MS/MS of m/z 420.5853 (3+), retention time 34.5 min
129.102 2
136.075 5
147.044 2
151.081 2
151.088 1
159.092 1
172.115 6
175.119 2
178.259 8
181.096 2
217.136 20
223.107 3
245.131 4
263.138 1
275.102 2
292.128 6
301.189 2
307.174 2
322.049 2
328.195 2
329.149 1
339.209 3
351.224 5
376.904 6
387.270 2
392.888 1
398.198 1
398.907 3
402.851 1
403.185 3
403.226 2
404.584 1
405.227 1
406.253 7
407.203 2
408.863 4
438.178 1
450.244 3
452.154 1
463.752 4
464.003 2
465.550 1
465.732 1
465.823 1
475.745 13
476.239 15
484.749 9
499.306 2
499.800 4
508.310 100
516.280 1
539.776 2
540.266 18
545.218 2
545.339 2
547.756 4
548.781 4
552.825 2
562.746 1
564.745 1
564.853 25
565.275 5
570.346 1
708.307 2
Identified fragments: 175.119 = y1 +R; 387.270 = y3 +VL; 545.339 = y5 +SA; 351.224 = y6(2+) +R; 508.310 = y8(2+) +WK; 339.209 = y8(3+); 564.853 = y9(2+) +I; 376.904 = y9(3+); 245.131 = b2 +MI; 499.306 = y8-18(2+); 499.800 = y8-17(2+); 217.136 = a2; 159.092 = immonium W
Best match: MIWKRSAVLR, firm
Chemical formula: C57H98N18O12S | Mass error: +0.7 ppm | Share of listed intensity explained: 50% | Bonds covered: 6 of 9

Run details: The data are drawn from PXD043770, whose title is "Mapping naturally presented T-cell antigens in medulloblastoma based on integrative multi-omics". The material is from Homo sapiens. Sample conditions: material: brain tumor tissue; clinical group: medulloblastoma; extract: HLA class I immunoprecipitation (W6/32). Keep in mind that nobody digested this sample with a protease before measuring it. Precursors were fragmented using CID; instrument: Orbitrap Fusion Lumos.